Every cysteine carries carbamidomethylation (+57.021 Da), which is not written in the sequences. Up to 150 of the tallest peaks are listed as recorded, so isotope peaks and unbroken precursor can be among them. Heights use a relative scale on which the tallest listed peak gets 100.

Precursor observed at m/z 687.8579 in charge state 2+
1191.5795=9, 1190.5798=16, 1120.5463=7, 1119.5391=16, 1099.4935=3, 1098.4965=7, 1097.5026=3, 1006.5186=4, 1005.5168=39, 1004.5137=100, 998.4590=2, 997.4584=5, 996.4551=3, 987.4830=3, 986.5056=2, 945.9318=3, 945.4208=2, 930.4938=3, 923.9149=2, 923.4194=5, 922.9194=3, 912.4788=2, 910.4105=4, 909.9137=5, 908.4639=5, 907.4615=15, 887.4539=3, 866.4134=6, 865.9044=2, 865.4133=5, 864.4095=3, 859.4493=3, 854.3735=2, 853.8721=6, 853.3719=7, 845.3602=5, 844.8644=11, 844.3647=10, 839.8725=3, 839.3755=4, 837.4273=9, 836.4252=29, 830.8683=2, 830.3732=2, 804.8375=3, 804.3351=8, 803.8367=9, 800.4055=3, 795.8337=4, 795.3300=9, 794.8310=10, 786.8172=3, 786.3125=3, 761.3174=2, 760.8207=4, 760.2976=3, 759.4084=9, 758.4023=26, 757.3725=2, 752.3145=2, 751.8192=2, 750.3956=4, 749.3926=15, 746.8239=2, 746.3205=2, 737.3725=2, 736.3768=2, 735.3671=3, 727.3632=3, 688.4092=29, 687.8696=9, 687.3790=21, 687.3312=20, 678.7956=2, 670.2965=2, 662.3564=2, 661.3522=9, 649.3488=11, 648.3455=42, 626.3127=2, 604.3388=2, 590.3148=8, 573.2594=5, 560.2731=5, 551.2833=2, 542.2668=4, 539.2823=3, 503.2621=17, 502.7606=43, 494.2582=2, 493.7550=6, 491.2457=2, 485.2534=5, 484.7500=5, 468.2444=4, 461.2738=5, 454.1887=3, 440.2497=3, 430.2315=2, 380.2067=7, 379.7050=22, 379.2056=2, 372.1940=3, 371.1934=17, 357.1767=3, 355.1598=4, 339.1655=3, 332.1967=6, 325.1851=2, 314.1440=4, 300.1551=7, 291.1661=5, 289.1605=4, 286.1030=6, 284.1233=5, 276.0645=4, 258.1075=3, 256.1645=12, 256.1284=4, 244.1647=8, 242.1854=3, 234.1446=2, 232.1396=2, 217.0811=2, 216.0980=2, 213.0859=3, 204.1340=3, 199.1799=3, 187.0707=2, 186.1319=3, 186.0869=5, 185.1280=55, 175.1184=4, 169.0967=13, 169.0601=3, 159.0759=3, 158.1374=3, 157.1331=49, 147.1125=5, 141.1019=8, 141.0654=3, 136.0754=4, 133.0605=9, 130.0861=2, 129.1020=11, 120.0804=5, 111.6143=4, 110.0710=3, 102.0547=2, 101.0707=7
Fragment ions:
120.0804,F immonium
141.0654,int(AS-H2O)
141.1019,int(PA-CO)
157.1331,a2
158.1374,a2+i
159.0759,int(AS)
169.0967,int(PA)
175.1184,y1
185.1280,b2
186.1319,b2+i
187.0707,int(AD)
213.0859,int(DP)
232.1396,y2
256.1284,int(PAS)
256.1645,b3
284.1233,int(ADP)
300.1551,int(LAD)
355.1598,int(ADPA)
357.1767,int(PAST)
371.1934,b4
372.1940,b4+i
379.2056,y3
440.2497,a5
468.2444,b5
493.7550,y10-H2O²⁺
494.2582,y10-H2O²⁺+i
502.7606,y10²⁺
503.2621,y10²⁺+i
539.2823,b6
560.2731,y11²⁺
626.3127,b7
648.3455,y6
649.3488,y6+i
727.3632,b8
749.3926,y7
750.3956,y7+i
836.4252,y8
837.4273,y8+i
907.4615,y9
908.4639,y9+i
986.5056,y10-H2O
987.4830,y10-NH3
1004.5137,y10
1005.5168,y10+i
1006.5186,y10+2i
1119.5391,y11
1120.5463,y11+i
1190.5798,y12
1191.5795,y12+i
Candidate: ALADPASTPATFGR (0.99)
Modified residues: none
Molecular formula: C60H95N17O20
Monoisotopic mass: 1373.6939 Da
Cleavages seen: 10 of 13
Neutral mass: 1373.701 Da
Residues the ladder does not order: A1-L2, P9-T11

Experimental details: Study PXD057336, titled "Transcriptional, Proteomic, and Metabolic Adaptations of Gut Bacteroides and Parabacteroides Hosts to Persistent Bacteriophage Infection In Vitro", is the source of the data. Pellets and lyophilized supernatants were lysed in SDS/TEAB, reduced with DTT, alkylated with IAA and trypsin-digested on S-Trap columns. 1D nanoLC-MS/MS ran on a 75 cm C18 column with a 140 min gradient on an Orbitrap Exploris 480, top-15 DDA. Digestion enzyme: trypsin. For these measurements the instrument was Orbitrap Exploris 480 and fragmentation was done by HCD.